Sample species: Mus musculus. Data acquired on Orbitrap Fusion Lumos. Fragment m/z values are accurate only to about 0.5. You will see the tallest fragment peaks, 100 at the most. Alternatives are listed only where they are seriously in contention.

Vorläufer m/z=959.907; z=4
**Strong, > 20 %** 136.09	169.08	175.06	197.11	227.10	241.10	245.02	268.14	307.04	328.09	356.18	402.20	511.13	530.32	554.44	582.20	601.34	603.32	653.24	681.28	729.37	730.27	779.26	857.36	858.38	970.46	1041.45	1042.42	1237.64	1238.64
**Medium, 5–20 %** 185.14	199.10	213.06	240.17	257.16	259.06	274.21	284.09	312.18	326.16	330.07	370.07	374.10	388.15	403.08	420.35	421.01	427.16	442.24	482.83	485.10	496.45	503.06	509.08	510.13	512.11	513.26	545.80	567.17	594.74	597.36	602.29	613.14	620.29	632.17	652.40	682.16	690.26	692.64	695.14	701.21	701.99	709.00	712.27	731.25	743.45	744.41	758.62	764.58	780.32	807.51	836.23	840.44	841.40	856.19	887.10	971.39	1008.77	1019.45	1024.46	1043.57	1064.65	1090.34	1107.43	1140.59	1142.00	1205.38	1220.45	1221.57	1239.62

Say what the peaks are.
175.06: y1 +R, 274.21: y2 +V, 402.20: y3 +Q, 530.32: y4 +Q, 601.34: y5 +A, 729.37: y6 +Q, 857.36: y7 +Q, 970.46: y8 +L, 1041.45: y9 +A, 1140.59: y10 +V, 1237.64: y11 +P, 328.09: b3 +RGN, 442.24: b4 +N, 779.26: b7 +S(+79.97)AV, 836.23: b8 +G, 594.74: b11++ +S(+79.97)NA, 652.40: b12++ +D, 1024.46: y9-NH3, 582.20: b6-H3PO4, 681.28: b7-H3PO4, 510.13: b10-H3PO4++, 1090.34: b11-H3PO4, 545.80: b11-H3PO4++, 1205.38: b12-H3PO4, 603.32: b12-H3PO4++, 602.29: y5 isotope, 682.16: b7-H3PO4 isotope, 730.27: y6 isotope, 780.32: b7 isotope, 858.38: y7 isotope, 971.39: y8 isotope, 1238.64: y11 isotope

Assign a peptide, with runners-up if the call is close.
- RGNNS(+79.97)AVGS(+79.97)NADLT(+79.97)IEEDEEEEPVALQQAQQVR - confident

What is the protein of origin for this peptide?
Caveolae-associated protein 2 (Cavin2, Q63918), residues 355 to 387.